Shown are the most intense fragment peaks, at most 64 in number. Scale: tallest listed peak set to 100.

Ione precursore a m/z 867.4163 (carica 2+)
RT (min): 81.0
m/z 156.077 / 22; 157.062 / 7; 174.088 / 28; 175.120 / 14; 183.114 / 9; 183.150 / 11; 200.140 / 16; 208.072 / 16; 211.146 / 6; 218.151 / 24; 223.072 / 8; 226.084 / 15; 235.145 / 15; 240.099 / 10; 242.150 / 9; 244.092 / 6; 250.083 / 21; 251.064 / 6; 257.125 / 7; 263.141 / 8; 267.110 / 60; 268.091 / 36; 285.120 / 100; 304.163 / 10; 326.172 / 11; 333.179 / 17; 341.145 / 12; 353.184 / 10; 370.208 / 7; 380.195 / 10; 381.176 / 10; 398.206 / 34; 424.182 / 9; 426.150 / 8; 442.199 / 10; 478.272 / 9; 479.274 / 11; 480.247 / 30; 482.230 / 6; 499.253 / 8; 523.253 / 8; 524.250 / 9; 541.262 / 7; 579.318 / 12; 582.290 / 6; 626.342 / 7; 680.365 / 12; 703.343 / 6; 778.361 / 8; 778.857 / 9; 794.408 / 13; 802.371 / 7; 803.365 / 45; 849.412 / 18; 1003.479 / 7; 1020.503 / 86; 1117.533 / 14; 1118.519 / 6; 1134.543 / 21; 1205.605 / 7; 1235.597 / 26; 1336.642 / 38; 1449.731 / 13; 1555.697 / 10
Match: [Acetyl]-NQLTTNPENTVFDAK - fair
Observed mass: 1732.818 Da
Peak labels:
mz,ion
285.120,b2
1020.503,y9
267.110,b2-H2O
1336.642,y12
268.091,b2-NH3
398.206,b3
480.247,y4
1235.597,y11
218.151,y2
1134.543,y10
333.179,y3
200.140,y2-H2O
226.084,int(EN-H2O)
794.408,y7
1449.731,y13
341.145,int(NPE)
579.318,y5
680.365,y6
381.176,b3-NH3
380.195,b3-H2O
242.150,int(QL)
499.253,b4
370.208,a3
541.262,int(PENTV)
257.125,a2
1003.479,y9-NH3
157.062,b1
482.230,b4-NH3
244.092,int(EN)
582.290,b5-H2O

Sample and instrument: The sample originates from Bombyx mori. The sample: material: whole animal; time: pupa, day 3 post-pupation; stage: pupa. Proteins were cut into peptides with trypsin. Fragmentation by HCD; spectra measured on Orbitrap Exploris 480.